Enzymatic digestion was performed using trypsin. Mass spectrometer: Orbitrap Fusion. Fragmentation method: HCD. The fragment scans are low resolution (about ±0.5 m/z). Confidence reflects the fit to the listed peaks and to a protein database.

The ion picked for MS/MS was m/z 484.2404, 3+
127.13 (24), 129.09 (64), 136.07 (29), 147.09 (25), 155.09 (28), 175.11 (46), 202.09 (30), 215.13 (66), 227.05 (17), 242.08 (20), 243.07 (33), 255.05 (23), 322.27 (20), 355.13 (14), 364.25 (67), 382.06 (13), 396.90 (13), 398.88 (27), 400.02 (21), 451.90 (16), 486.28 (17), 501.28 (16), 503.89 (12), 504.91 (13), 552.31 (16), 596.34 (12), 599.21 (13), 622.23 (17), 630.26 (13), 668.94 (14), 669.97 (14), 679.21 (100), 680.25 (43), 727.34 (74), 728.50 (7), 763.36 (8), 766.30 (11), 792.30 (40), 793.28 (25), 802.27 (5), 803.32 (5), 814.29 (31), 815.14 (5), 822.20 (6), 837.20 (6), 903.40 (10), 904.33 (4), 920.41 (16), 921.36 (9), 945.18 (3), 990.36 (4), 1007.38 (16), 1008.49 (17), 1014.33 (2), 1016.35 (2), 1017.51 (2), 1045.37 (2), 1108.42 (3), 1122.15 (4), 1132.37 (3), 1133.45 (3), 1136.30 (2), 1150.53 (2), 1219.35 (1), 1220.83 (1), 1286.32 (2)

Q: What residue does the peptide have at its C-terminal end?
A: It is arginine (R).

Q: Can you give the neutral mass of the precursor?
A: 1449.699 Da. Working: subtract the proton mass 1.00728 from the m/z, then multiply by 3.

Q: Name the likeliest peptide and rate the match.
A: LESNSQIGHYFR, confident, 99%

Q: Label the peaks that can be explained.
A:
* 175.11 = y1 +R
* 322.27 = y2 +F
* 622.23 = y4 +HY
* 679.21 = y5 +G
* 792.30 = y6 +I
* 396.90 = y6++
* 920.41 = y7 +Q
* 1007.38 = y8 +S
* 243.07 = b2 +LE
* 903.40 = y7-NH3
* 990.36 = y8-NH3
* 552.31 = y9-H2O++
* 215.13 = a2
* 630.26 = b11-NH3++ or b11-H2O++
* 136.07 = imm(Y)
* 680.25 = y5 M+1
* 793.28 = y6 M+1
* 904.33 = y7-NH3 M+1
* 921.36 = y7 M+1

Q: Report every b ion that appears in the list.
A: b2.